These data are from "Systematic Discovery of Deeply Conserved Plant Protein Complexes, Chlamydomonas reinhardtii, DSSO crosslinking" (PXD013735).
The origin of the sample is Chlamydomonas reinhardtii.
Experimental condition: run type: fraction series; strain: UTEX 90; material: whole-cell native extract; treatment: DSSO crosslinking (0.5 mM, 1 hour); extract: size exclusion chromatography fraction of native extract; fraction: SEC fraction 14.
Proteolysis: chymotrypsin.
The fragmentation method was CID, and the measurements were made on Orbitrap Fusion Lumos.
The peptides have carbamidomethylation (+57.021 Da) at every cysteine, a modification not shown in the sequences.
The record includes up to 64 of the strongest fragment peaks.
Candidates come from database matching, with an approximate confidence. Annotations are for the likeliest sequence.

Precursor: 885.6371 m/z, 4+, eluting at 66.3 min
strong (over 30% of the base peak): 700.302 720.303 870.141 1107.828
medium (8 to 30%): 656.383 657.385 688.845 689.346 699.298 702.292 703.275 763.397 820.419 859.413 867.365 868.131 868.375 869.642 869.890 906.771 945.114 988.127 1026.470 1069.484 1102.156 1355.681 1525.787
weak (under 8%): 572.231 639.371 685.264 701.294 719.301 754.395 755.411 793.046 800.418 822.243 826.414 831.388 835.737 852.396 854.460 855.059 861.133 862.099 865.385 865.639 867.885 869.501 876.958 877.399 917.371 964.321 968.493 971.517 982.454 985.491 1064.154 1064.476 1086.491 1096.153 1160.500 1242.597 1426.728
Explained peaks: [(793.05, "y20+++"), (835.74, "y21+++"), (859.41, "y22+++"), (906.77, "y24+++"), (945.11, "y25+++"), (988.13, "y26+++"), (1026.47, "y27+++"), (1069.48, "y28+++"), (1107.83, "y29+++"), (867.89, "y30++++"), (822.24, "b7"), (964.32, "b9"), (869.64, "precursor-CH4SO++++"), (868.13, "y30++++ isotope"), (868.38, "y30++++ 2nd isotope"), (869.89, "precursor-CH4SO++++ isotope"), (870.14, "precursor-CH4SO++++ 2nd isotope")]
Potential peptides: {"AM(ox)DEDEDAAAQRDEQEDVVNAM(ox)SDRDVLEKL": "probable"}
PTMs: oxidation on M2 and oxidation on M22
Chemical formula: C140H227N41O62S2
Calculated mass: 3538.5312 Da
Share of listed intensity explained: 42%
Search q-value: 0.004
Protein match: HTH La-type RNA-binding domain-containing protein (CHLRE_10g441200v5, A0A2K3DAI3)
Measured neutral mass: 3538.519 Da